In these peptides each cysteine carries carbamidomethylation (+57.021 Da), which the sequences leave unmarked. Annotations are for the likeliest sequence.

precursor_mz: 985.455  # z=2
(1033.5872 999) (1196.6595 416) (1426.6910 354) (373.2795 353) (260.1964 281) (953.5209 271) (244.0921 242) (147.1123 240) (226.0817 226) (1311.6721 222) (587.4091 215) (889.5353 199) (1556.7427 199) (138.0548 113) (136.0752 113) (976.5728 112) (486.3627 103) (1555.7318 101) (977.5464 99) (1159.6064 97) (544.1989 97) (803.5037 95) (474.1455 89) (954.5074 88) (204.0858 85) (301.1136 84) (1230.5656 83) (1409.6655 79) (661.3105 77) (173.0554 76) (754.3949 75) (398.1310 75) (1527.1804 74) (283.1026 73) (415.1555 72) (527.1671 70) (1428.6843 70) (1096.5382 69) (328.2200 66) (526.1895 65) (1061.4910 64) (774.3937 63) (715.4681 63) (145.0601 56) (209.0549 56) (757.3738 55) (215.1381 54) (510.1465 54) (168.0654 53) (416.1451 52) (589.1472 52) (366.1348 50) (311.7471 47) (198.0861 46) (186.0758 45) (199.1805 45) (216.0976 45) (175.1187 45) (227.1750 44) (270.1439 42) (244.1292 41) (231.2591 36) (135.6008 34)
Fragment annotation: 136.0752 [imm(Y)], 145.0601 [a2], 147.1123 [y1], 173.0554 [b2], 198.0861 [int. SQ-18], 199.1805 [int. IL-28], 215.1381 [int. TI], 216.0976 [int. SQ], 227.1750 [int. IL], 244.0921 [int. DQ], 260.1964 [y2], 283.1026 [b3-18], 301.1136 [b3], 328.2200 [int. TIL], 373.2795 [y3], 398.1310 [b4-17], 415.1555 [b4], 474.1455 [int. NEDD], 486.3627 [y4], 526.1895 [b5-18], 527.1671 [b5-17], 544.1989 [b5], 587.4091 [y5], 715.4681 [y6], 889.5353 [y8], 976.5728 [y9], 1033.5872 [y10], 1196.6595 [y11], 1311.6721 [y12], 1409.6655 [y13-17], 1426.6910 [y13], 1555.7318 [y14]
Match: GDQNEDDYGSSSQTILLK (confidence 99%)
Modified residues: none
Bonds covered: 15 of 17
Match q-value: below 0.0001
From protein: C1QL (MEDL_22354, A0A8S3RJ79)
Location: 171-188
Organism: Mytilus edulis
Observed mass: 1968.895 Da
Stretches of unproven order: G1-D2

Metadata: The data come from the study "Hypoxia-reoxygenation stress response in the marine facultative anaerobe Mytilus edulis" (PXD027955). Sample source (organism): Mytilus edulis. The sample: material: digestive gland mitochondria; extract: phosphoprotein enrichment; treatment: hypoxia-reoxygenation (10 min anoxia, 15 min reoxygenation). Protease: trypsin. Instrument for these spectra: Q Exactive.